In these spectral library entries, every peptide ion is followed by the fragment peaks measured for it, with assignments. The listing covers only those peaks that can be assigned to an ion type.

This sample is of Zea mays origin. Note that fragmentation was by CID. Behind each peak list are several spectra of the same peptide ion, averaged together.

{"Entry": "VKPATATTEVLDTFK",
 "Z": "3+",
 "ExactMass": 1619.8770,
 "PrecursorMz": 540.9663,
 "peaks": [[395.222, 22, "y3"], [510.247, 40, "y4"], [568.336, 19, "b6"], [623.330, 99, "y5"], [651.372, 22, "b7-H2O"], [669.383, 21, "b7"], [688.348, 17, "y13-H2O²⁺"], [697.354, 24, "y13²⁺"], [722.396, 100, "y6"], [752.416, 19, "b8-H2O"], [770.430, 16, "b8"], [833.427, 16, "y7-H2O"], [851.439, 72, "y7"], [899.471, 39, "b9"], [952.484, 35, "y8"]]}
Match confidence: very strong, 99%